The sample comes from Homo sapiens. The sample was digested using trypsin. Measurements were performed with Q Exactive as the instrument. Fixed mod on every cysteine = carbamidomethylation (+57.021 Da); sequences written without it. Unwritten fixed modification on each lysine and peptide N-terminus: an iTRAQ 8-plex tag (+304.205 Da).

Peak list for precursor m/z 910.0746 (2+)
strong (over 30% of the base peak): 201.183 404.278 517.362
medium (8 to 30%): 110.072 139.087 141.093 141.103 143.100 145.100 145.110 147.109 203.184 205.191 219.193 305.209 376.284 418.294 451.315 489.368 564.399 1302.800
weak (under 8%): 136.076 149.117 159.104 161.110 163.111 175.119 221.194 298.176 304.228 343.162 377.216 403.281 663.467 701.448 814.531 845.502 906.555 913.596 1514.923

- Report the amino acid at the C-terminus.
  That is lysine (K).

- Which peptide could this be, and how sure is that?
  VLPSIVNEVLK (very strong, 99%)

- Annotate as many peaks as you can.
  451.315 (y1), 564.399 (y2), 663.467 (y3), 906.555 (y5), 1302.800 (y9), 404.278 (b1), 517.362 (b2), 701.448 (b4), 814.531 (b5), 913.596 (b6), 376.284 (a1), 489.368 (a2), 298.176 (internal LPS), 343.162 (internal VNE), 305.209 (whole tag)

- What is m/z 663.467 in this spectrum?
  The peak at m/z 663.467 is assigned to y3, which represents the last 3 residues (VLK), charge 1+.

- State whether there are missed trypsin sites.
  None were missed.

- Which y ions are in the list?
  y1, y2, y3, y5 and y9.

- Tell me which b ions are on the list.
  b1, b2, b4, b5 and b6.